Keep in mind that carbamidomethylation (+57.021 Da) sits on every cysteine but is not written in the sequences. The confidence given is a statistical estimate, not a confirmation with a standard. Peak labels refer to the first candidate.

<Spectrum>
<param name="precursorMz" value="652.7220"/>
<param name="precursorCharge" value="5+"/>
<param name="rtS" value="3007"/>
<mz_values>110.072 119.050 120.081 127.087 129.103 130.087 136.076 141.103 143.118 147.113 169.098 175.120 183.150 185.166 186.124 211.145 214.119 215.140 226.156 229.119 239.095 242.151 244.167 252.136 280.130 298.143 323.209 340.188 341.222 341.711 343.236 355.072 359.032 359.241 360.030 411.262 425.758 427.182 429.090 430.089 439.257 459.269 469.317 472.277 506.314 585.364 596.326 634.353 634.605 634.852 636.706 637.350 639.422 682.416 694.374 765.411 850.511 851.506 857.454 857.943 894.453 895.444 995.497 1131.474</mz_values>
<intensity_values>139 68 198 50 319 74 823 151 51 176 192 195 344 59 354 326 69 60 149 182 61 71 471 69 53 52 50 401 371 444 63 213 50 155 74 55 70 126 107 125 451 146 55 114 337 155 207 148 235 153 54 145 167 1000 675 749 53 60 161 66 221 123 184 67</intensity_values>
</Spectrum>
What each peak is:
immonium F	120.08
immonium Y	136.08
y1	175.12
y3	359.24
y4	506.31
y5	637.35
y6	694.37
y7	765.41
y8	894.45
y9	995.50
Proposed sequence: [+42.0106]-YEAIVKLSDGFNGADLRNVCTEAGMFAIR [probable, 90%]
Modified residues: acetylation on the N-terminus; Calculated mass: 3258.5802 Da; Precursor mass error: -2.0 ppm; Intensity explained: 29%; Bond coverage: 8 of 28; From protein: 26S proteasome regulatory subunit 10B (PSMC6, P62333); Protein positions: 328-356

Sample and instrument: The sample derives from Homo sapiens. Fragmented using HCD.